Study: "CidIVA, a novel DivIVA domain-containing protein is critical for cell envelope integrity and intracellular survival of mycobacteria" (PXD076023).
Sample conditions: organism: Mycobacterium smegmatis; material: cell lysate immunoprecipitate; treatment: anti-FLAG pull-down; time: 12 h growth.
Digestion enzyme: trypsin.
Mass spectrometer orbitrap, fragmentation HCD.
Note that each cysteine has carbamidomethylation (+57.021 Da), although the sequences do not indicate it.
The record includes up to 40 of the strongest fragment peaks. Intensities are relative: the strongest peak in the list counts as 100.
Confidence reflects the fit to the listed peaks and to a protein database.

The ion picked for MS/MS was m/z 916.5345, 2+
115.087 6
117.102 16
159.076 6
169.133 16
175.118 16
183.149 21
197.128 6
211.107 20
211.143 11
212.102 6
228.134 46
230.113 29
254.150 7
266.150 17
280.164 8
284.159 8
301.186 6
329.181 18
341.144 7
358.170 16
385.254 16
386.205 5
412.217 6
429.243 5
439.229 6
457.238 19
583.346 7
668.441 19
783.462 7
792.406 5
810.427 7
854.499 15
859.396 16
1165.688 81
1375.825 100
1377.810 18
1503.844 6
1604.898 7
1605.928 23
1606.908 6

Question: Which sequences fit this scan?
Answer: VQTGAPLPTLADAVLPLR - confident, 99%

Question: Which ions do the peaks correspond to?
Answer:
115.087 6 ?
117.102 16 ?
159.076 6 int(TG)
169.133 16 ?
175.118 16 y1+
183.149 21 int(PL-CO)
197.128 6 ?
211.107 20 b2-NH3+
211.143 11 int(PL)
212.102 6 int(QT-H2O)
228.134 46 b2+
230.113 29 int(QT)
254.150 7 ?
266.150 17 ?
280.164 8 ?
284.159 8 ?
301.186 6 a3+
329.181 18 b3+
341.144 7 ?
358.170 16 int(QTGA)
385.254 16 y3+
386.205 5 b4+
412.217 6 ?
429.243 5 a5+
439.229 6 b5-H2O+
457.238 19 b5+
583.346 7 y11++
668.441 19 y6+
783.462 7 y7+
792.406 5 ?
810.427 7 ?
854.499 15 y8+
859.396 16 ?
1165.688 81 y11+
1375.825 100 y13+
1377.810 18 ?
1503.844 6 ?
1604.898 7 ?
1605.928 23 ?
1606.908 6 ?

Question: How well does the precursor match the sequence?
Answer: The deviation from the calculated m/z of 916.5356 is -1.2 ppm.

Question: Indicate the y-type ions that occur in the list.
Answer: y1, y3, y6, y7, y8, y11 and y13.